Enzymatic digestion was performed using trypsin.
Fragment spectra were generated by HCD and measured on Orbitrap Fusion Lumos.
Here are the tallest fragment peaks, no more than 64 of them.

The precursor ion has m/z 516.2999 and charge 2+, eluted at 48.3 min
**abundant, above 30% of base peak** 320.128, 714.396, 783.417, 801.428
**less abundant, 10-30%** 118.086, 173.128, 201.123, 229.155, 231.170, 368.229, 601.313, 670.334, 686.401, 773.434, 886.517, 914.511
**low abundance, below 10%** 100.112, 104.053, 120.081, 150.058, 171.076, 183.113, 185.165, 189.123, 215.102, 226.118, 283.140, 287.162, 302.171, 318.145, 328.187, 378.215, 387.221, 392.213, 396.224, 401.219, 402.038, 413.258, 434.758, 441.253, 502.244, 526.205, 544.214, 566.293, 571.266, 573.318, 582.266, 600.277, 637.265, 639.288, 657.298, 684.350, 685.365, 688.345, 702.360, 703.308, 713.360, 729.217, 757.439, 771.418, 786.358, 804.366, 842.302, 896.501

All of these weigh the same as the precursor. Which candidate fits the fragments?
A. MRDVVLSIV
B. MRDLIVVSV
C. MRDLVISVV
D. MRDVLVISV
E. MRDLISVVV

MRDVVLSIV, option A. Match counts for b and y ions: 8 for A, 2 for B, 2 for C, 4 for D and 2 for E.

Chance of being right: 0.98
Annotation:
  104.05 Imm-M
  118.09 y1
  173.13 LS-CO internal
  183.11 LS-H2O internal
  201.12 LS internal
  215.10 DV internal
  231.17 y2
  392.21 b7-H2O²⁺
  401.22 b7²⁺
  502.24 b4
  573.32 a5
  601.31 b5
  686.40 a6
  714.40 b6
  773.43 a7
  783.42 b7-H2O
  801.43 b7
  886.52 a8
  896.50 b8-H2O
  914.51 b8